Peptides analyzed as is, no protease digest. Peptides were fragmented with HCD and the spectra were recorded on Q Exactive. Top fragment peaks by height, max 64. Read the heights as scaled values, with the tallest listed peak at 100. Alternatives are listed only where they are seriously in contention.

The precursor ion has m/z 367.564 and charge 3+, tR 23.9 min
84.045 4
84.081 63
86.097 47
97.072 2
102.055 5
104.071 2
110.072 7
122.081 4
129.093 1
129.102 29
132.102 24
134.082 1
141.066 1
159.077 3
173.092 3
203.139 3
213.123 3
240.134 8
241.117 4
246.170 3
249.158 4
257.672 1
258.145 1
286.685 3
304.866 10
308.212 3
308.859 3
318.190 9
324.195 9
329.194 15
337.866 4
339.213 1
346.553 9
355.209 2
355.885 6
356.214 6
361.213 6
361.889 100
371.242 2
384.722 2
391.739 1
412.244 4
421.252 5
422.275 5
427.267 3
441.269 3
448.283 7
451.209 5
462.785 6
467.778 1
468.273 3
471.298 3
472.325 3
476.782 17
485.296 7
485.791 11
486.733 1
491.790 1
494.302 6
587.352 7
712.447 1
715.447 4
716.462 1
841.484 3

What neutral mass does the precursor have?
1099.670 Da = 3 × (m/z − 1.00728).

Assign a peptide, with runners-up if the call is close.
KEKKDRLAL, confident

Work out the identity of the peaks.
84.05: imm. E-H2O, 84.08: imm. K-NH3, 86.10: imm. L/I, 102.06: imm. E, 132.10: y(1)+, 203.14: y(2)+, 240.13: b(2)-H2O+, 241.12: b(2)-NH3+, 249.16: b(4)-NH3++, 257.67: b(4)++, 258.15: b(2)+, 361.89: parent-NH3+++, 384.72: b(6)-NH3++, 422.28: y(7)++, 441.27: b(7)-NH3++, 472.33: y(4)+, 476.78: b(8)-NH3++, 485.30: b(8)++, 587.35: y(5)+, 715.45: y(6)+

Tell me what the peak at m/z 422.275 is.
The peak at m/z 422.275 comes from y(7)++, that is, the last 7 residues (KKDRLAL), charge 2+.

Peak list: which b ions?
b2, b4 and b8.

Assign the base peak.
At m/z 361.889 the ion is parent-NH3+++, which denotes the whole peptide after loss of ammonia.

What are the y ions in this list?
y1, y2, y4, y5, y6 and y7.